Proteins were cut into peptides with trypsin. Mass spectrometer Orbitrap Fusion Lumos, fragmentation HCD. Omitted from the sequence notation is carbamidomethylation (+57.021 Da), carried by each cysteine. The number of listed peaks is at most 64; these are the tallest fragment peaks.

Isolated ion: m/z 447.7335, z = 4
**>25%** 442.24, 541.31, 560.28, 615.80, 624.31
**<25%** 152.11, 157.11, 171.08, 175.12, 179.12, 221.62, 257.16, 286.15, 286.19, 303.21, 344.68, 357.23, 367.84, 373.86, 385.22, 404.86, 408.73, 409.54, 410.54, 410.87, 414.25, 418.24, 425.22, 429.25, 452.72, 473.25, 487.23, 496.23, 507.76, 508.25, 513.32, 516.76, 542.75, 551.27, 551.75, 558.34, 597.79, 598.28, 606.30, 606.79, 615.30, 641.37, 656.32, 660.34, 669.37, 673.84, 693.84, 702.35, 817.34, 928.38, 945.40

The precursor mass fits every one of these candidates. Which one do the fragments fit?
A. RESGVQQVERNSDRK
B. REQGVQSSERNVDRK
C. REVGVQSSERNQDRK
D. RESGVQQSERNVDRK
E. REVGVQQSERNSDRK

Candidate C: REVGVQSSERNQDRK.

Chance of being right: 99%
Explained peaks:
  303.21 y2+
  152.11 y2++
  418.24 y3+
  660.34 y5+
  408.73 y6++
  473.25 y7++
  516.76 y8++
  560.28 y9++
  373.86 y9+++
  624.31 y10++
  673.84 y11++
  702.35 y12++
  286.15 b2+
  385.22 b3+
  442.24 b4+
  221.62 b4++
  541.31 b5+
  669.37 b6+
  286.19 y2-NH3+
  507.76 y8-H2O++
  508.25 y8-NH3++
  551.27 y9-H2O++
  615.30 y10-H2O++
  615.80 y10-NH3++
  693.84 y12-NH3++
  425.22 b4-NH3+
  357.23 a3+
  414.25 a4+
  513.32 a5+
  641.37 a6+
  487.23 int. SERN